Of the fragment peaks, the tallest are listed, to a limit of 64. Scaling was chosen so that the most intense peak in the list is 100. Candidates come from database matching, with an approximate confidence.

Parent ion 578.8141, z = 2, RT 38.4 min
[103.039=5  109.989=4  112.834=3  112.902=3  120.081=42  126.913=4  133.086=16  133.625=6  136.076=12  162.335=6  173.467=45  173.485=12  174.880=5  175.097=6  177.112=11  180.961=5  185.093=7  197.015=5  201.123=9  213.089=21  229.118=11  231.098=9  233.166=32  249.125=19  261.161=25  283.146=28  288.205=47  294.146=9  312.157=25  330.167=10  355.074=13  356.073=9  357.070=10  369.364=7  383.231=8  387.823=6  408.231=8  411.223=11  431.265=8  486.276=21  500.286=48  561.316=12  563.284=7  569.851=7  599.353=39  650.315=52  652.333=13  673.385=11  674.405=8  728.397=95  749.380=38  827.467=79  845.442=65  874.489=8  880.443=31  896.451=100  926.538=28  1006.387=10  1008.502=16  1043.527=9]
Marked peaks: 288.205 is y2 +IR | 500.286 is y4 +PD | 599.353 is y5 +V | 728.397 is y6 +E | 827.467 is y7 +V | 926.538 is y8 +V | 231.098 is b2 +ET | 330.167 is b3 +V | 213.089 is b2-18 | 312.157 is b3-18 | 411.223 is b4-18
Likeliest peptide: ETVVEVPDIR, probability 0.99
PTMs: none; Elemental formula: C50H85N13O18; Calculated monoisotopic mass: 1155.6136 Da; Precursor mass error: +0.1 ppm; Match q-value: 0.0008; Source protein: AAA family ATPase Cdc48 (cdc48, B6K3Z7); Observed mass: 1155.614 Da; Order not shown by the fragments: E1-T2, P7-D8, I9-R10

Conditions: Taxon: Schizosaccharomyces japonicus. Cells lysed in RIPA buffer; biotinylated proteins captured on streptavidin beads, trypsin-digested, desalted on SOLAµ plates; label-free nanoLC-MS/MS (Easy-nLC 1200, 60-min C18 gradient) on Orbitrap Fusion; MaxQuant search. Peptides were produced with trypsin as the protease. Acquisition: HCD on Orbitrap Fusion.